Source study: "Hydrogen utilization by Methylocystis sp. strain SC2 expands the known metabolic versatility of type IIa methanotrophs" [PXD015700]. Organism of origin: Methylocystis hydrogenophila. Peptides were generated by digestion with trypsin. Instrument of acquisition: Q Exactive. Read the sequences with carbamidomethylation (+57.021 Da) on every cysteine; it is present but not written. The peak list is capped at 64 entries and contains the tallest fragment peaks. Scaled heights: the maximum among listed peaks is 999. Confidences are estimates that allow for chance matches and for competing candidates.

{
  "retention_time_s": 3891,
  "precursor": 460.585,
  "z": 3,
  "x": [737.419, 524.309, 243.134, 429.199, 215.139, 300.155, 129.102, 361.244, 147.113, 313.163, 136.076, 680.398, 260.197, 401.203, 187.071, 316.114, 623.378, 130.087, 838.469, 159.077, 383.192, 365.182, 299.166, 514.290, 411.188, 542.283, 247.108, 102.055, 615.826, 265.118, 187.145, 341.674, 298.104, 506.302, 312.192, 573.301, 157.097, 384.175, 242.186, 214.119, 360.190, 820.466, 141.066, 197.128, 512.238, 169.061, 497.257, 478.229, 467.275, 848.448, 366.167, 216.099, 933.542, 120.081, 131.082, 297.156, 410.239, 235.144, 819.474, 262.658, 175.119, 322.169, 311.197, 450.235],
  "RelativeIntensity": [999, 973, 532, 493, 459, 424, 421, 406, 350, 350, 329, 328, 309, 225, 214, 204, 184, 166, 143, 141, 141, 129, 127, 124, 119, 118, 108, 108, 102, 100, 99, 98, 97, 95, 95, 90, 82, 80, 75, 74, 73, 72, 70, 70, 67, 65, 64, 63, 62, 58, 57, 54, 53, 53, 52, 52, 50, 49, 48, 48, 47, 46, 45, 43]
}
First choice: LEGELTGGVYTLK
Probability correct: 0.99
Formula: C62H102N14O21; Theoretical neutral mass: 1378.7344 Da; Bond coverage: 11 of 12; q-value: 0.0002; Observed mass: 1378.733 Da; Stretches of unproven order: L1-E2
Identified fragments: 102.055: Imm-E | 129.102: y1-H2O | 130.087: y1-NH3 | 131.082: internal-TG-CO | 136.076: Imm-Y | 141.066: internal-TG-H2O | 147.113: y1 | 157.097: internal-GV | 159.077: internal-TG | 169.061: internal-EG-H2O | 187.071: internal-EG | 214.119: internal-GGV | 215.139: a2 | 216.099: internal-TGG | 242.186: y2-H2O | 243.134: b2 | 247.108: internal-YT-H2O | 260.197: y2 | 262.658: y4++ | 265.118: internal-YT | 298.104: internal-EGE-H2O | 300.155: b3 | 312.192: y5++ | 316.114: internal-EGE | 361.244: y3 | 401.203: a4 | 411.188: b4-H2O | 429.199: b4 | 467.275: y9-H2O++ | 506.302: y4-H2O | 514.290: a5 | 524.309: y4 | 542.283: b5 | 623.378: y5 | 680.398: y6 | 737.419: y7 | 838.469: y8 | 933.542: y9-H2O